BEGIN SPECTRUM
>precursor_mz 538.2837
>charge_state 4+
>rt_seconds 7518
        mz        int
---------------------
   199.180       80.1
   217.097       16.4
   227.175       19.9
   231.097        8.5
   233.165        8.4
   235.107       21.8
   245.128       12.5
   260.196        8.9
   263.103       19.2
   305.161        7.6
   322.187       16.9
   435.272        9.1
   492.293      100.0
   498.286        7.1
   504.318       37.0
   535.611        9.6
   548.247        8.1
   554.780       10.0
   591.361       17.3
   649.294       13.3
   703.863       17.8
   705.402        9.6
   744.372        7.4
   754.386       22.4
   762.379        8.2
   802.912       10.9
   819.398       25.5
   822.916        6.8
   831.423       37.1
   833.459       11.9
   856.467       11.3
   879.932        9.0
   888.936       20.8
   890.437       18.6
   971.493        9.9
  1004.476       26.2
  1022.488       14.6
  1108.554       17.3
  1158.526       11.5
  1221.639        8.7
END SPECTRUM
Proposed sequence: IIFDGPTGQLHDSQHPFIK (99%)
Mods: none
Molecular formula: C99H148N26O28
Theoretical neutral mass: 2149.0956 Da
Mass error: +4.7 ppm
Explained intensity: 53%
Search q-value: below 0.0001
Protein: ABC transporter, ATP-binding protein (CT0326, Q8KFK0)
Position in protein: 216-234
Measured neutral mass: 2149.106 Da
Order not shown by the fragments: G8-Q9, S13-H15, P16-F17, I18-K19
What each peak is:
199.180,a2
227.175,b2
235.107,internal-FD-CO
245.128,internal-PF
260.196,y2
263.103,internal-FD
504.318,y4
535.611,y14^3+
554.780,y9^2+
703.863,y12^2+
754.386,y13^2+
802.912,y14^2+
822.916,y15-NH3^2+
831.423,y15^2+
856.467,y7
879.932,y16-H2O^2+
888.936,y16^2+
971.493,y8
1108.554,y9
1221.639,y10
Another precursor seems to contribute: EELGHTLGANVGIFR (3+), giving y2 322.187, y3 435.272, y4 492.293, y5 591.361, y6 705.402, y8 833.459, b10 1022.488

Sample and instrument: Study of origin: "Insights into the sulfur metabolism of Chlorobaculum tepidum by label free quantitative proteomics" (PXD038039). The material is from Chlorobaculum tepidum TLS. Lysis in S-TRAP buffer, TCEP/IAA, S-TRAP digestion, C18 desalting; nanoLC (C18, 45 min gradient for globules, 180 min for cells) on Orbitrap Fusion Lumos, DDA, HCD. Conditions of this sample: material: whole cell lysate; time: 40 hours post incubation. The enzyme used for digestion was trypsin. Precursors were fragmented using HCD.